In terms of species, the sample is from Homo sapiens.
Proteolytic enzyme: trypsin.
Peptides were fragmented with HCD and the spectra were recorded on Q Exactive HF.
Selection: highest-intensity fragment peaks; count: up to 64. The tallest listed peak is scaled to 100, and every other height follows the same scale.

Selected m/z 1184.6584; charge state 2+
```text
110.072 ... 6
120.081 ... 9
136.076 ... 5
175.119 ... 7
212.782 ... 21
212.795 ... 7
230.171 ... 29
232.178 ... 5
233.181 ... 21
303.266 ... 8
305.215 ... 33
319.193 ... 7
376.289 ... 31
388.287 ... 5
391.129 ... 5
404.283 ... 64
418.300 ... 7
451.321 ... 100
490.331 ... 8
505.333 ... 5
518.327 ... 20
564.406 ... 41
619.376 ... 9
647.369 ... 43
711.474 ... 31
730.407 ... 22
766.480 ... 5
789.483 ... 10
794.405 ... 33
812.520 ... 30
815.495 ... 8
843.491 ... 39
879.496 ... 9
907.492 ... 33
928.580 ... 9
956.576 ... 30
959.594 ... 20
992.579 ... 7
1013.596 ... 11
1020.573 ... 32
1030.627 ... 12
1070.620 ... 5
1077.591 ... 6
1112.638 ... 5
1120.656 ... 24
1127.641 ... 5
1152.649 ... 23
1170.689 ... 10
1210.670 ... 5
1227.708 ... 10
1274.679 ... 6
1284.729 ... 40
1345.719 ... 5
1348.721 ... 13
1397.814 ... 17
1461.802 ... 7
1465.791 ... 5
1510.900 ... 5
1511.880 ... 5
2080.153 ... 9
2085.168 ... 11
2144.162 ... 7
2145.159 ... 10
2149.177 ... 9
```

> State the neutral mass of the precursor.
2367.302 Da = 2 × (m/z − 1.00728).

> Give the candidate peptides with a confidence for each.
(+304.21)-VNEM(+15.99)IIGGGM(+15.99)AFTFLK(+304.21) (high)

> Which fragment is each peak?
120.081	Imm-F
305.215	intact tag
376.289	a(1)
391.129	internal NEM(+15.99)
404.283	b(1)
451.321	y(1)
490.331	a(2)
518.327	b(2)
564.406	y(2)
619.376	a(3)
647.369	b(3)
711.474	y(3)
730.407	b(4)-CH4SO
794.405	b(4)
812.520	y(4)
843.491	b(5)-CH4SO
879.496	a(5)
907.492	b(5)
956.576	b(6)-CH4SO
959.594	y(5)
992.579	a(6)
1013.596	y(6)-NH3
1020.573	b(6)
1030.627	y(6)
1070.620	b(8)-CH4SO
1077.591	b(7)
1127.641	b(9)-CH4SO
1152.649	p-CH4SO++
1170.689	y(8)-CH4SO
1227.708	y(9)-CH4SO
1274.679	y(9)-NH3
1284.729	y(10)-CH4SO
1345.719	b(11)-CH4SO
1348.721	y(10)
1397.814	y(11)-CH4SO
1461.802	y(11)
1510.900	y(12)-CH4SO

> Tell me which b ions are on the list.
b1, b2, b3, b4, b5, b6 and b7.

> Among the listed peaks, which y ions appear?
y1, y2, y3, y4, y5, y6, y10 and y11.

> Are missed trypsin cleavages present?
No missed cleavages.

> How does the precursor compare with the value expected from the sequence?
Compared with the calculated m/z (1184.6487), the error amounts to +8.2 ppm.